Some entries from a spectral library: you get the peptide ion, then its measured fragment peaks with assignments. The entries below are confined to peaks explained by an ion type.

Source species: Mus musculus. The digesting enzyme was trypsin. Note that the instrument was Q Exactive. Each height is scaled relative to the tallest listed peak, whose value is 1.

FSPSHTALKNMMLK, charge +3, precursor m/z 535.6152
```
    120.081[0.290] <immonium F>
    129.102[0.133] <y1-H2O>
    147.113[0.070] <y1>
    207.113[0.233] <a2>
    225.099[0.070] <internal-SH>
    235.108[0.065] <b2>
    260.197[0.095] <y2>
    391.237[0.074] <y3>
    457.582[0.086] <y12^3+>
    494.234[0.125] <internal-PSHTA>
    522.278[0.149] <y4>
    525.290[0.068] <y9^2+>
    584.820[0.301] <y10-H2O^2+>
    593.827[0.322] <y10^2+>
    607.319[0.168] <internal-PSHTAL>
    636.321[0.343] <y5>
    637.347[0.058] <y11^2+>
    676.864[0.183] <y12-H2O^2+>
    685.868[0.405] <y12^2+>
    720.379[0.066] <y13-H2O^2+>
    729.388[0.081] <y13^2+>
    764.415[0.294] <y6>
    877.503[0.320] <y7>
    948.536[0.699] <y8>
    1031.572[0.092] <y9-H2O>
    1049.584[1.000] <y9>
    1186.645[0.125] <y10>
    1273.671[0.115] <y11>
```
Confidence: very strong, 99%